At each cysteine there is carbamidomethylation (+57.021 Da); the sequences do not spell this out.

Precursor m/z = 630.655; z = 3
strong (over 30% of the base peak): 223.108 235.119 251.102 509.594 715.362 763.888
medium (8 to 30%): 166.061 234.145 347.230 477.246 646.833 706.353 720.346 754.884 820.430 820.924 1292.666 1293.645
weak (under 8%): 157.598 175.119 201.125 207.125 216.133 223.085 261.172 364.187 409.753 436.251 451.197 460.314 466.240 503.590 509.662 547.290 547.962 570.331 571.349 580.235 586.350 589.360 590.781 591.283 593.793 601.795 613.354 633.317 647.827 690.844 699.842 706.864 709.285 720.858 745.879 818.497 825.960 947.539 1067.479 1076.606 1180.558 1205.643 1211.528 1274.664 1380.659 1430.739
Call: SYIPHSEEETKEILSK - almost certain, 99%
Matched intensity: 77%; Bond coverage: 10 of 15; Source protein: Probable glycine dehydrogenase (decarboxylating) subunit 1 (gcvPA, O67193); Protein positions: 2-17; Observed mass: 1888.943 Da
Peak identities: 234.145 (y2); 347.230 (y3); 460.314 (y4); 589.360 (y5); 818.497 (y7); 409.753 (y7^2+); 947.539 (y8); 1292.666 (y11); 646.833 (y11^2+); 715.362 (y12^2+); 763.888 (y13^2+); 509.594 (y13^3+); 820.430 (y14^2+); 547.290 (y14^3+); 251.102 (b2); 364.187 (b3); 216.133 (y2-H2O); 571.349 (y5-H2O); 706.353 (y12-H2O^2+); 754.884 (y13-H2O^2+); 223.108 (a2); 201.125 (internal-LS); 207.125 (internal-PH-CO); 235.119 (internal-PH); 451.197 (internal-PHSE); 580.235 (internal-PHSEE); 709.285 (internal-PHSEEE); 820.924 (y14^2+ isotope)

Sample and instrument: The origin of the sample is Aquifex aeolicus. Peptides were generated by digestion with trypsin. The instrument was Q Exactive, and the fragmentation method was HCD.